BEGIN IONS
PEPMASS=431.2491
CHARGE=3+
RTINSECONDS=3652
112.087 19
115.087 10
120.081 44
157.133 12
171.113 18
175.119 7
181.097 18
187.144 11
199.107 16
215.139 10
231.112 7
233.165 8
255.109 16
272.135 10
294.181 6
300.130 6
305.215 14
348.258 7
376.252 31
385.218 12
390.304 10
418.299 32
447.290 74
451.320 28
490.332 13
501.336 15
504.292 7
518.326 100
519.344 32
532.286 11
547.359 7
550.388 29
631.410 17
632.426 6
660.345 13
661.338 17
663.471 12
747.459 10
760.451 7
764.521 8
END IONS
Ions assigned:
- 175.119: y1
- 272.135: y2
- 385.218: y3
- 532.286: y4
- 661.338: y5
- 376.252: b1
- 447.290: b2
- 518.326: b3
- 631.410: b4
- 760.451: b5
- 255.109: y2-NH3
- 348.258: a1
- 490.332: a3
- 112.087: imm. R-NH3
- 120.081: imm. F
- 305.215: tag ion
Proposed sequence: [+304.2071]-AAALEFLN[-17.0265]R 0.75; else something unlisted 0.25

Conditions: The origin of the sample is Homo sapiens. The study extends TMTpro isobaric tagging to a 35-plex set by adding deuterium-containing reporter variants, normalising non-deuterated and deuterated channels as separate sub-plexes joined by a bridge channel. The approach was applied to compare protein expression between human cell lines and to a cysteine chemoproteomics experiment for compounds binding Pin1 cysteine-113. Recorded for this sample: material: cells. Enzymatic digestion was performed using trypsin. The data were collected using HCD fragmentation.